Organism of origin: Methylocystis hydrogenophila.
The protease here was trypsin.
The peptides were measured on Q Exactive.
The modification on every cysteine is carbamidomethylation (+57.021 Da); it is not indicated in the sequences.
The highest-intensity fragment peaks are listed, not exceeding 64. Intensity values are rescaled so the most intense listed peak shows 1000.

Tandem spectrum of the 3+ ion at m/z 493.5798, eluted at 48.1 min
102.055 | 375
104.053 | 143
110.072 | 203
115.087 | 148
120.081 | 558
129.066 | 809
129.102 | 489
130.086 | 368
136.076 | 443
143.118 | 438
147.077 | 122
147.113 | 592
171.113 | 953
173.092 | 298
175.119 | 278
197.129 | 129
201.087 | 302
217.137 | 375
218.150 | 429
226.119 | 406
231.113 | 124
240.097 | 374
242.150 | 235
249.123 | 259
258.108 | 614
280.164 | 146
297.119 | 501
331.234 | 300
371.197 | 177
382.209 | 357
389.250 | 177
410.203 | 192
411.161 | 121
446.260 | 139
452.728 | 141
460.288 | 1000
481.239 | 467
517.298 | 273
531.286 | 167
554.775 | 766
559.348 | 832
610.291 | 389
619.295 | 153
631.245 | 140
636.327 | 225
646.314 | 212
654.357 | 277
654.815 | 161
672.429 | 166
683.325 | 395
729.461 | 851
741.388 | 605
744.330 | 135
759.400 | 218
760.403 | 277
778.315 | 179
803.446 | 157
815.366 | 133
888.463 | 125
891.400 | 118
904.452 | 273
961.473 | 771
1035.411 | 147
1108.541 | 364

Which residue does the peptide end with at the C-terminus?
K (lysine).

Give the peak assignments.
y1 = 147.113; y2 = 218.150; y3 = 331.234; y5 = 517.298; y6 = 654.357; y7 = 741.388; y8 = 904.452; y8²⁺ = 452.728; y9 = 961.473; y9²⁺ = 481.239; y10 = 1108.541; y10²⁺ = 554.775; y11²⁺ = 619.295; y12²⁺ = 654.815; y13²⁺ = 683.325; b2 = 171.113; b3 = 242.150; y1-H2O = 129.102; y1-NH3 = 130.086; y11-H2O²⁺ = 610.291; a2 = 143.118; GA internal = 129.066; AE-CO internal = 173.092; AE internal = 201.087; GAE-H2O internal = 240.097; GAE internal = 258.108; SHGE internal = 411.161; imm E = 102.055; imm H = 110.072; imm F = 120.081; imm Y = 136.076

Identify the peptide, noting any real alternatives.
LGAEFGYSHGEIAK, very high

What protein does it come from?
ParB/RepB/Spo0J family partition protein (EHO51_14555, A0A3G8M9H1, Methylocystis rosea), residues 143 to 156.

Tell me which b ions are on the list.
b2 and b3.

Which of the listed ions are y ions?
y1, y2, y3, y5, y6, y7, y8, y9, y10, y11, y12 and y13.